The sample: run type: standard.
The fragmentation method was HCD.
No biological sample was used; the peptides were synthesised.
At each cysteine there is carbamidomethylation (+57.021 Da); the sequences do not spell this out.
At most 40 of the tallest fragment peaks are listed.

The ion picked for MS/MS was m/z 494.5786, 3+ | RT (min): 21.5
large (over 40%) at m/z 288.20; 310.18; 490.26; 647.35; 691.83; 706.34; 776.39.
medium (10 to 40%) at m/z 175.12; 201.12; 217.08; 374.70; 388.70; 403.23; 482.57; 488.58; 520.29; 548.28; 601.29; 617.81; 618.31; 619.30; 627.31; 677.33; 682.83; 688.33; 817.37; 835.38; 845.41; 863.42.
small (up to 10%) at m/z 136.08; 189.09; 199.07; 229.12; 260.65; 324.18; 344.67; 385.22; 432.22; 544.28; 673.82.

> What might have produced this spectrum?
VERYVESESDLR
Posterior probability: 99%

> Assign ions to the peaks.
136.08  Y immonium
175.12  y1
189.09  int ES-CO
199.07  int ES-H2O
201.12  a2
217.08  int ES
229.12  b2
288.20  y2
324.18  b5^2
344.67  y6-H2O^2
385.22  b3
388.70  b6^2
403.23  y3
432.22  b7^2
488.58  precursor-H2O^3
490.26  y4
520.29  a4
548.28  b4
601.29  y5-H2O
618.31  y10-H2O^2
627.31  y10^2
647.35  b5
682.83  y11-H2O^2
688.33  y6-H2O
691.83  y11^2
706.34  y6
776.39  b6
817.37  y7-H2O
835.38  y7
845.41  b7-H2O
863.42  b7